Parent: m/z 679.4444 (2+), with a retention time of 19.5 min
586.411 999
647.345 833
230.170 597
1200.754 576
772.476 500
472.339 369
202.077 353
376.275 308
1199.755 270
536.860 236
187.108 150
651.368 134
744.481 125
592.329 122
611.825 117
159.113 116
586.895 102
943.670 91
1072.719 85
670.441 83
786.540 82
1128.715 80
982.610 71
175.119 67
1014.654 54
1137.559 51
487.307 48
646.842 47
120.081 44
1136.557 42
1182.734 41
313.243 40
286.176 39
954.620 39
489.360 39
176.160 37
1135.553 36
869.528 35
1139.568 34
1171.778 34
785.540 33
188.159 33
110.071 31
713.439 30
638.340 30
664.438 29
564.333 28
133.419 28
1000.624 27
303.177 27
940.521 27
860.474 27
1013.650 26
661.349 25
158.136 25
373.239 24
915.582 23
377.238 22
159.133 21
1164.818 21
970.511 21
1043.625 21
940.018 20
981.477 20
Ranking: {"SVVEK(tmt)PIK(tmt)": "high"}
PTMs: a TMT 6/10/11-plex tag on K5 and a TMT 6/10/11-plex tag on K8
Formula: C57[13C]8H114N12[15N]2O16
Calculated monoisotopic mass: 1356.8746 Da
Measured neutral mass: 1356.874 Da
Residues the ladder does not order: S1-V2
Assigned peaks: 376.28 = y1 +K(tmt); 489.36 = y2 +I; 586.41 = y3 +P; 943.67 = y4 +K(tmt); 472.34 = y4²⁺; 1072.72 = y5 +E; 536.86 = y5²⁺; 1171.78 = y6 +V; 187.11 = b2 +SV; 286.18 = b3 +V; 772.48 = b5 +EK(tmt); 869.53 = b6 +P; 982.61 = b7 +I; 159.11 = a2; 744.48 = a5; 954.62 = a7; 670.44 = precursor-H2O²⁺; 487.31 = int EK(tmt); 230.17 = intact tag

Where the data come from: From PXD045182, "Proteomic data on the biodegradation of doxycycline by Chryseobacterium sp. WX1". The biological source of the sample is Chryseobacterium sp. P567. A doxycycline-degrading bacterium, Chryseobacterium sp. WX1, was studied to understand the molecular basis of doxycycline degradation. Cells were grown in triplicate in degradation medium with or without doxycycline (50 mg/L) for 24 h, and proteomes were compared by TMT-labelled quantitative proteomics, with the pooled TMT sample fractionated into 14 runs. Proteolysis was carried out with trypsin. Acquisition: HCD on Orbitrap Exploris 480.